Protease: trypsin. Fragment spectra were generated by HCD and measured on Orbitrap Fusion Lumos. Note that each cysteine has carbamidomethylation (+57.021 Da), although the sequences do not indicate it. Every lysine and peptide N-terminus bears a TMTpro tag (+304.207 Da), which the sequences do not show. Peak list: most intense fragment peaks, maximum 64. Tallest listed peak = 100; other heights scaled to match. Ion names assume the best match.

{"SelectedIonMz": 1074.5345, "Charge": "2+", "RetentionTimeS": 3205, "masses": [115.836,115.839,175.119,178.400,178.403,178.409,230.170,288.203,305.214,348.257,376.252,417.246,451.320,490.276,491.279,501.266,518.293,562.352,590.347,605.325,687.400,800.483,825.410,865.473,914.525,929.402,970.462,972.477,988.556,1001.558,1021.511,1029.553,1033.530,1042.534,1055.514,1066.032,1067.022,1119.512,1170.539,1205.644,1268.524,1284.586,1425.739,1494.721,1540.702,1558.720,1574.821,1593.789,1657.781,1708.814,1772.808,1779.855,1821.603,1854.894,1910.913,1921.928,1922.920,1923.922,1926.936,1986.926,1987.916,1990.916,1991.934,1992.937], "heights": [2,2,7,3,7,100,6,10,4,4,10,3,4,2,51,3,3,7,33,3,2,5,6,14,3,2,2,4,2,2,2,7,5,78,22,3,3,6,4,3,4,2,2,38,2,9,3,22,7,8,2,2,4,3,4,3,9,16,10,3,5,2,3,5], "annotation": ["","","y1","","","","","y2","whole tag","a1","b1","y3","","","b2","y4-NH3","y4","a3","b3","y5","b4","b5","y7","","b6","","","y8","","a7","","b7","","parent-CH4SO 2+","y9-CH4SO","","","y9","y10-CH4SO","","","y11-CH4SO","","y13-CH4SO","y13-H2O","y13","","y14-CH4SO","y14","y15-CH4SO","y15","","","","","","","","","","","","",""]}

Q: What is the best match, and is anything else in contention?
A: ADVPLNDM(+15.99)FGYSTELR
Confidence: 99%

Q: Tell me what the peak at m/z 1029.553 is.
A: That peak, m/z 1029.553, is b7: the first 7 residues (ADVPLND), charge 1+.

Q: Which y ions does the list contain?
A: y1, y2, y3, y4, y5, y7, y8, y9, y13, y14 and y15.